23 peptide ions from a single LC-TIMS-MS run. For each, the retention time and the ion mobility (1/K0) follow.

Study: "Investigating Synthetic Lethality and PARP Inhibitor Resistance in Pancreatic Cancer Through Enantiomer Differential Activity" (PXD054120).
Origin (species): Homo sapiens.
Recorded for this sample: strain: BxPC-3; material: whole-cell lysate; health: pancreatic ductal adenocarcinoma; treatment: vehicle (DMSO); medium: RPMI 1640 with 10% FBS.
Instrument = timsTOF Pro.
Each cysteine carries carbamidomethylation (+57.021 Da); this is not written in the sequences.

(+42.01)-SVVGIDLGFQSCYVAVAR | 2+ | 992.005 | 59.0 min | 1.252
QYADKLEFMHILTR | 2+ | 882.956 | 38.3 min | 1.144
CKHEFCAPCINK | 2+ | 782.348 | 17.6 min | 1.017
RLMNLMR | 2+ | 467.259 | 21.9 min | 0.828
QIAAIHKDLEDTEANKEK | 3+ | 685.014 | 27.6 min | 0.969
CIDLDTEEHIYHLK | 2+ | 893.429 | 31.9 min | 1.162
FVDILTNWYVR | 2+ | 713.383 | 51.0 min | 1.030
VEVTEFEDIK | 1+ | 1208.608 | 33.6 min | 1.090
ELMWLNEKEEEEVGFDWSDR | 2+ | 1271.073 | 58.1 min | 1.326
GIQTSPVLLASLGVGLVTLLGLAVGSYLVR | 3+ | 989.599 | 58.9 min | 1.283
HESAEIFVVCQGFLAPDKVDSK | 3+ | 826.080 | 39.6 min | 1.046
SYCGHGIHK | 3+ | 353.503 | 9.5 min | 0.667
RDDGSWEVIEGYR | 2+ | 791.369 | 32.9 min | 1.026
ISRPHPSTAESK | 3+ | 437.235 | 7.7 min | 0.789
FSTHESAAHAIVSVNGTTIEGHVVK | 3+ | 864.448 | 28.0 min | 1.132
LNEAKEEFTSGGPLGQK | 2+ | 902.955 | 24.9 min | 1.103
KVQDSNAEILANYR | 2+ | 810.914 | 24.8 min | 1.062
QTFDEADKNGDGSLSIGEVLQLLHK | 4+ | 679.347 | 49.1 min | 0.962
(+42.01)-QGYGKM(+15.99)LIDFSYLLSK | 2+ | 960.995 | 40.9 min | 1.247
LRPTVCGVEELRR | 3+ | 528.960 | 22.8 min | 0.820
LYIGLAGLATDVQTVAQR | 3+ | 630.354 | 58.6 min | 0.890
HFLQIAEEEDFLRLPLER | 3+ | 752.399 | 48.7 min | 1.016
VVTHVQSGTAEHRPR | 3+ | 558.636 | 7.7 min | 0.822